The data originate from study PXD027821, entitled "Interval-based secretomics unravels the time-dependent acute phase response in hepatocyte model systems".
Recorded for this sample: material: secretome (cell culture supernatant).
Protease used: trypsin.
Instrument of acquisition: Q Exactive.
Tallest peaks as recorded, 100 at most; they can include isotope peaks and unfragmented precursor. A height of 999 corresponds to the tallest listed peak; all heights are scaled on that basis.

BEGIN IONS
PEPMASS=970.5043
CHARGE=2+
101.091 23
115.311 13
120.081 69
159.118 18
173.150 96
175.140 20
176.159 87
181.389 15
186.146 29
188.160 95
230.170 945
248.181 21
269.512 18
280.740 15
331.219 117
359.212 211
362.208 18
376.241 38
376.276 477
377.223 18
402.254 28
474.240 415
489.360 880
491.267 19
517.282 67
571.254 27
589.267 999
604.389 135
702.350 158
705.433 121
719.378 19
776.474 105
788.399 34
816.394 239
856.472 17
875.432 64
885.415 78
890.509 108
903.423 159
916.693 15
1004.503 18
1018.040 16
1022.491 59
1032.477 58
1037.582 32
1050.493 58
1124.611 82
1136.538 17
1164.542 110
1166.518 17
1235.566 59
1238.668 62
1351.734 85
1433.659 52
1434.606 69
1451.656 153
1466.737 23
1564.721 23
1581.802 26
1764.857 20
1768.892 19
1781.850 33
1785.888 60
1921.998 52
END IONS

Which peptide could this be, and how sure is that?
1. (tmt)-EDDLNSFNATDLK(tmt), confident, 99%

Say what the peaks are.
120.081 = imm. F; 230.170 = whole tag; 331.219 = a1; 359.212 = b1; 376.276 = y1; 474.240 = b2; 489.360 = y2; 571.254 = b3-H2O; 589.267 = b3; 604.389 = y3; 702.350 = b4; 705.433 = y4; 776.474 = y5; 788.399 = a5; 816.394 = b5; 875.432 = a6; 885.415 = b6-H2O; 890.509 = y6; 903.423 = b6; 1032.477 = b7-H2O; 1037.582 = y7; 1050.493 = b7; 1124.611 = y8; 1136.538 = a8; 1164.542 = b8; 1235.566 = b9; 1238.668 = y9; 1351.734 = y10; 1433.659 = b11-H2O; 1434.606 = b11-NH3; 1451.656 = b11; 1564.721 = b12; 1581.802 = y12

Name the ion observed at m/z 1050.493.
The ion b7 gives the peak at m/z 1050.493; it corresponds to the first 7 residues (EDDLNSF), charge 1+.

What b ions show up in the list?
b1, b2, b3, b4, b5, b6, b7, b8, b9, b11 and b12.

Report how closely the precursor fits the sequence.
Error in ppm: 0.0 (calculated m/z 970.5043).